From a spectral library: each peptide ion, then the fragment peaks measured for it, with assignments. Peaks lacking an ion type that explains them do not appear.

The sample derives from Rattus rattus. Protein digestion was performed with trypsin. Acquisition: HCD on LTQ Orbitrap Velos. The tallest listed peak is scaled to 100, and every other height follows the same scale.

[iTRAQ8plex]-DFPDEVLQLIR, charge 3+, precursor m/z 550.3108
102.055 8 Imm-E
158.092 5 y(1)-NH3
175.119 30 y(1)
185.092 5 int(PD-CO)
213.087 19 int(PD)
214.155 6 int(LQ-CO)
242.150 23 int(LQ)
245.078 5 int(DE)
271.177 9 y(2)-NH3
288.204 8 y(2)
341.218 4 int(VLQ)
342.130 9 int(PDE)
344.147 4 int(DEV)
355.234 7 int(LQL)
384.259 4 y(3)-NH3
401.286 11 y(3)
420.236 100 b(1)
512.319 7 y(4)-NH3
529.345 20 y(4)
539.309 21 a(2)
567.304 33 b(2)
642.430 32 y(5)
741.502 7 y(6)
779.385 17 b(4)
870.539 7 y(7)
880.433 4 a(5)
908.427 15 b(5)
985.566 8 y(8)
1007.494 10 b(6)
Reliability: 99%

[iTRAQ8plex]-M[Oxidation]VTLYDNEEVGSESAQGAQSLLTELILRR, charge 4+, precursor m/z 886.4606
102.055 15 Imm-E
136.076 25 Imm-Y
175.119 26 y(1)
305.210 11 tag ion
452.241 22 b(1)
551.313 16 b(2)
634.350 15 b(3)-H2O
652.362 22 b(3)
735.445 24 y(13) 2+
765.443 39 b(4)
799.476 17 y(14) 2+
834.995 17 y(15) 2+
878.507 41 y(16) 2+
928.512 20 b(5)
934.515 9 y(17)-NH3 2+
943.029 11 y(17) 2+
943.532 16 y(17) 2+ iso1
986.545 15 y(18) 2+
987.051 24 y(18) 2+ iso1
987.540 16 y(18) 2+ iso2
1006.053 15 y(19)-H2O 2+
1015.057 60 y(19) 2+
1015.558 100 y(19) 2+ iso1
1043.543 15 b(6)
1064.586 27 y(20) 2+
1157.586 9 b(7)
Reliability: 99%